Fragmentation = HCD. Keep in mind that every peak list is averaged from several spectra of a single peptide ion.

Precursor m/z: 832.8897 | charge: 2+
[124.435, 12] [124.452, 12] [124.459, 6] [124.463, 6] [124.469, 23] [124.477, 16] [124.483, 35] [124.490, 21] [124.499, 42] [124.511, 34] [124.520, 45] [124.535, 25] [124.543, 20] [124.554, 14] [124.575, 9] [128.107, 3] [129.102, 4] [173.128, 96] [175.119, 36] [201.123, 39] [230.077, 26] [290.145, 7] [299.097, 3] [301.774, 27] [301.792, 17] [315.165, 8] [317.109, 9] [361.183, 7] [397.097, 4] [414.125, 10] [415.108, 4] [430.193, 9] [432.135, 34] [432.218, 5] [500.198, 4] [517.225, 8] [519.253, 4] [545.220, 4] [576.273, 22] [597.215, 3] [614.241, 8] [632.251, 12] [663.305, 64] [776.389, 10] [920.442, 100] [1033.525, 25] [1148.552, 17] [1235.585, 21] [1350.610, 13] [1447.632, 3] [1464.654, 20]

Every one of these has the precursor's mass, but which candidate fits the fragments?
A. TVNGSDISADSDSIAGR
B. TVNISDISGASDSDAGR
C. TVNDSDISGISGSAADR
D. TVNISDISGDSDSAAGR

C (TVNDSDISGISGSAADR). Matched b and y ions by option: 5 for A, 5 for B, 19 for C and 7 for D.

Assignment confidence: 99%
Fragment annotation:
* 175.119 = y1
* 290.145 = y2
* 361.183 = y3
* 432.218 = y4
* 519.253 = y5
* 576.273 = y6
* 663.305 = y7
* 776.389 = y8
* 920.442 = y10
* 1033.525 = y11
* 1148.552 = y12
* 1235.585 = y13
* 1350.610 = y14
* 1464.654 = y15
* 201.123 = b2
* 315.165 = b3
* 430.193 = b4
* 517.225 = b5
* 632.251 = b6
* 1447.632 = y15-NH3
* 500.198 = b5-NH3
* 614.241 = b6-H2O
* 173.128 = a2
* 230.077 = int. ND
* 299.097 = int. NDS-H2O
* 317.109 = int. NDS
* 432.135 = int. NDSD